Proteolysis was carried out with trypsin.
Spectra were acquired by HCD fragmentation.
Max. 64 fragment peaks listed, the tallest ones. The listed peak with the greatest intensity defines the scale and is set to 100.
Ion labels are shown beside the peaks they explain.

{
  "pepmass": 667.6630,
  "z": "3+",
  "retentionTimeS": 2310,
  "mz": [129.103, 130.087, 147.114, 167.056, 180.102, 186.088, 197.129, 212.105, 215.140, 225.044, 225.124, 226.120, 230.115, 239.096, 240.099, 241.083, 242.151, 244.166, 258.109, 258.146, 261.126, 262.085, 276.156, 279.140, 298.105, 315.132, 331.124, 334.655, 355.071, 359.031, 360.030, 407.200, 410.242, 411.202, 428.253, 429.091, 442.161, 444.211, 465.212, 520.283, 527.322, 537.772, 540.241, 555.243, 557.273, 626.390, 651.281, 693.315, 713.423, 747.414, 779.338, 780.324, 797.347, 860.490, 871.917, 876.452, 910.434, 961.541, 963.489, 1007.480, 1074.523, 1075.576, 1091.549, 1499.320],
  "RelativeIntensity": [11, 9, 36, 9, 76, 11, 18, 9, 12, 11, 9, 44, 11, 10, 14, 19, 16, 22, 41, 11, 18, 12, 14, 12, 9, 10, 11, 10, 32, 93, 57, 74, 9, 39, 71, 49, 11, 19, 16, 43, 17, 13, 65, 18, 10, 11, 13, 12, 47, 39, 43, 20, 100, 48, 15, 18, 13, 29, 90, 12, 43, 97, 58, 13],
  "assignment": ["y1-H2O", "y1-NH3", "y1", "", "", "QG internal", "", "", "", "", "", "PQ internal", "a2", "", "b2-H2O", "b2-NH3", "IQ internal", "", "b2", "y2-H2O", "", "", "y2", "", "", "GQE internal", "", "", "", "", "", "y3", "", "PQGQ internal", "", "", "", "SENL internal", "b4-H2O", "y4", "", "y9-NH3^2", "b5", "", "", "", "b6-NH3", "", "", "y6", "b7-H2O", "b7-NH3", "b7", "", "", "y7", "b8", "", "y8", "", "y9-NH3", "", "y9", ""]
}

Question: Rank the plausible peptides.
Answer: QEPQGQEIQSENLIMEK
Probability: 99%

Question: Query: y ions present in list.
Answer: y1, y2, y3, y4, y6, y7, y8 and y9.

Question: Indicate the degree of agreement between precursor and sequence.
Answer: m/z (calc) = 667.6580; error = +7.5 ppm.